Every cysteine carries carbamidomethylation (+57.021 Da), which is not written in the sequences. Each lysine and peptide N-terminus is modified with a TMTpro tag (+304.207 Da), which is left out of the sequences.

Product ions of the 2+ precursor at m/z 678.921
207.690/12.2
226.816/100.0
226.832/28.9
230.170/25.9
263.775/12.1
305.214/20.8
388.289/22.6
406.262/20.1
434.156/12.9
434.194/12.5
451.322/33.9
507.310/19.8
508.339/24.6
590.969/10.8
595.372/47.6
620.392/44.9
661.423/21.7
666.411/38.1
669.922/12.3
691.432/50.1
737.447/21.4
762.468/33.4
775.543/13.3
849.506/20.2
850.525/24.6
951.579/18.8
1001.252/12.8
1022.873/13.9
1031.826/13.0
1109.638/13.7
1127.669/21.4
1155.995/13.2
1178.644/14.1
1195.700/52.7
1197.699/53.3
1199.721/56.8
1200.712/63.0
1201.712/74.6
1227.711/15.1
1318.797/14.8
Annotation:
y1 +K: 451.322
y2 +G: 508.339
y3 +S: 595.372
y4 +A: 666.411
y5 +A: 737.447
y6 +L: 850.525
y7 +T: 951.579
b1 +T: 406.262
b2 +T: 507.310
b3 +L: 620.392
b4 +A: 691.432
b5 +A: 762.468
b6 +S: 849.506
precursor-18^2: 669.922
intact tag: 305.214
ID: TTLAASGK, 0.99
PTMs: only the fixed ones; Chemical formula: C47[13C]14H107N11[15N]4O18; Cleavages seen: 7 of 7; Neutral mass: 1355.827 Da; Peptide ends: one end was not made by the enzyme; Order not fixed by the main ion series: none

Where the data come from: The proteins were cleaved with trypsin. These spectra were measured on Orbitrap Fusion Lumos.